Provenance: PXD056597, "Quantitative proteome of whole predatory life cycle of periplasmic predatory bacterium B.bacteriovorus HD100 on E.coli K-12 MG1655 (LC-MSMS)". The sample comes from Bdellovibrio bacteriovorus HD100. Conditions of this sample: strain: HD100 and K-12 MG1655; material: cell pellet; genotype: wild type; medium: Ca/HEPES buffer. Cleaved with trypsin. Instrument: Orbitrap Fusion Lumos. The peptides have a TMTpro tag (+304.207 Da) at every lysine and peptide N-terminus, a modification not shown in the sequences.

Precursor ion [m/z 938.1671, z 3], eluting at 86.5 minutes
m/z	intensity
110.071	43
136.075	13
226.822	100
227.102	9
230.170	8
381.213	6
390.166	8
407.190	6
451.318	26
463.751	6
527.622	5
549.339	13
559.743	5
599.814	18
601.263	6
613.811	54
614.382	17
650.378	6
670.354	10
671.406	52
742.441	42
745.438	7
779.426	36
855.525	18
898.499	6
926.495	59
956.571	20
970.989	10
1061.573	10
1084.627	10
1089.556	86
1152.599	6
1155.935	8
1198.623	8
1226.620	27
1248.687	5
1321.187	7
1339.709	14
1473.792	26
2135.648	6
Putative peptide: MLTEFYHLPEYQTLAGYK (firm)
Modified residues: only the fixed ones | Chemical formula: C120[13C]14H200N24[15N]4O35S | Theoretical neutral mass: 2811.4803 Da | Error: -0.3 ppm | Bonds covered: 14 of 17 | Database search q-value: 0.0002 | Observed mass: 2811.479 Da
Identified fragments: 110.071 [imm(H)]; 136.075 [imm(Y)]; 227.102 [internal-PE]; 390.166 [internal-PEY]; 451.318 [y1]; 549.339 [b2]; 613.811 [b7(2+)]; 614.382 [y2]; 650.378 [b3]; 670.354 [b8(2+)]; 671.406 [y3]; 742.441 [y4]; 779.426 [b4]; 855.525 [y5]; 898.499 [a5]; 926.495 [b5]; 956.571 [y6]; 1084.627 [y7]; 1089.556 [b6]; 1198.623 [a7]; 1226.620 [b7]; 1339.709 [b8]; 1473.792 [y10]